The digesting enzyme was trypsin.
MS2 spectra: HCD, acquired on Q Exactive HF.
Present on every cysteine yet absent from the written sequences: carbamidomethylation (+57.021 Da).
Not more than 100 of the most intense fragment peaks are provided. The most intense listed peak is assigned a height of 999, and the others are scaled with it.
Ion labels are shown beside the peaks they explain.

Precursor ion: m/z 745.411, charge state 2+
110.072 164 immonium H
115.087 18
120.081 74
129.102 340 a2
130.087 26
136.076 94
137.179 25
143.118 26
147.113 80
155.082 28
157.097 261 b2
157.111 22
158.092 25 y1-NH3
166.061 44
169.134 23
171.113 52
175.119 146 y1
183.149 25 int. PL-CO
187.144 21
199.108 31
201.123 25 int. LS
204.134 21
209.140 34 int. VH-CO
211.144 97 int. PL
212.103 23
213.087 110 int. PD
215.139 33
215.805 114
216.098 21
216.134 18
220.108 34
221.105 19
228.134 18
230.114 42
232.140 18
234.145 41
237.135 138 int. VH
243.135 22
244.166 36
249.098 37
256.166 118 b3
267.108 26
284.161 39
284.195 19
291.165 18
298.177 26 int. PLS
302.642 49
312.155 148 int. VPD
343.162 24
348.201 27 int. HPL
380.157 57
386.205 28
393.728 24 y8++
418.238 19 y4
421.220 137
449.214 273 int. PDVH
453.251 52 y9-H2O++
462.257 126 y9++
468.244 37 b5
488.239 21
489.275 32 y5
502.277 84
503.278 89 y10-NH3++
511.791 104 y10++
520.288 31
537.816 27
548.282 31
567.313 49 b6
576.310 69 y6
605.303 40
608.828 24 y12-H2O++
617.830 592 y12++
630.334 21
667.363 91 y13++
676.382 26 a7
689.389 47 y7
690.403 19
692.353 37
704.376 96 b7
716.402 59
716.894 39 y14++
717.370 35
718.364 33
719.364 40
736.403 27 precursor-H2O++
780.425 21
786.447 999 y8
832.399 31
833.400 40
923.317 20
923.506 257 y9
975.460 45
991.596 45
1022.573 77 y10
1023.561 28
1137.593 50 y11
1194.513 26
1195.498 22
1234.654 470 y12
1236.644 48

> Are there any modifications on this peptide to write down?
None to report.

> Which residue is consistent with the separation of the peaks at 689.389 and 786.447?
Gap 97.058: proline (P), residue mass 97.053.

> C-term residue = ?
Arginine, i.e. R.

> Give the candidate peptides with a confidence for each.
{"GVVPDVHPLSATAAR": "99%"}

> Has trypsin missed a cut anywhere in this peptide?
None present.

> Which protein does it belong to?
2-hydroxyacyl-CoA lyase (LOC100829473, I1HD68), residues 257 to 271.

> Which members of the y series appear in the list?
y1, y4, y5, y6, y7, y8, y9, y10, y11, y12, y13 and y14.